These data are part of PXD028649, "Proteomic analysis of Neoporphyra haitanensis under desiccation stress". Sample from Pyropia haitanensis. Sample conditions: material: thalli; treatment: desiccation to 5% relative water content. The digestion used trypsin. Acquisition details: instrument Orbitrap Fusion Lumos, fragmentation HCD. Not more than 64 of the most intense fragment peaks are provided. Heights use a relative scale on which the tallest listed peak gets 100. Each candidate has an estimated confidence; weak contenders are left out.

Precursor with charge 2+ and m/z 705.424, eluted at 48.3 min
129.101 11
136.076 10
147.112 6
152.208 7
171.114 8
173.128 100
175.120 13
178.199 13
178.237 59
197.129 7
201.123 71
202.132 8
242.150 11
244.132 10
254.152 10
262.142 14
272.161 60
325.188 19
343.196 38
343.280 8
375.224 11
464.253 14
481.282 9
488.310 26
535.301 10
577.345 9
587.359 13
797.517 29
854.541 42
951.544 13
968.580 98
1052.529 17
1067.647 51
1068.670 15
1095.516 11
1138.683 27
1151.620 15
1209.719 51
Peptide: TVAAVNGPLVILDK
Match confidence: near certain, 99%
Formula: C64H112N16O19; Cleavages seen: 10 of 13; From protein: Uncharacterized protein (I4F81_007265, A0ACC3C347); Protein positions: 36-49; Neutral mass: 1408.833 Da
Assignments: 173.128 is a2, 968.580 is y9, 201.123 is b2, 272.161 is b3, 1209.719 is y12, 1067.647 is y10, 854.541 is y8, 343.196 is b4, 797.517 is y7, 1138.683 is y11, 488.310 is y4, 325.188 is b4-18, 262.142 is y2, 951.544 is y9-17, 129.101 is y1-18, 242.150 is internal-VAA, 375.224 is y3, 254.152 is b3-18, 244.132 is y2-18, 171.114 is internal-VA, 147.112 is y1